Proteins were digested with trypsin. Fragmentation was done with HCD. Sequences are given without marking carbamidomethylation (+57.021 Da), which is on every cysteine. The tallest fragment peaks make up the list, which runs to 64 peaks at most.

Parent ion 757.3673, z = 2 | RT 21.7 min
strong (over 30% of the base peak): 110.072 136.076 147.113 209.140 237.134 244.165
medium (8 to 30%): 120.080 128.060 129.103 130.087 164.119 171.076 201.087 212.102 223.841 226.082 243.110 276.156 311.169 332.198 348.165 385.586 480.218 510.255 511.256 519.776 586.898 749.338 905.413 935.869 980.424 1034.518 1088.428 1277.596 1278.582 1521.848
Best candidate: HVENPNVDVYAEK (0.99)
Calculated mass: 1512.7209 Da | Error: -0.5 ppm | Share of listed intensity explained: 63% | Bond coverage: 6 of 12 | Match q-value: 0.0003
Ions assigned: 110.072 imm H; 129.103 y1-H2O; 130.087 y1-NH3; 136.076 imm Y; 147.113 y1; 201.087 internal AE; 209.140 a2; 212.102 internal NP; 237.134 b2; 276.156 y2; 311.169 internal PNV; 348.165 b3-H2O; 480.218 b4; 510.255 y4; 905.413 b8; 1034.518 y9; 1277.596 y11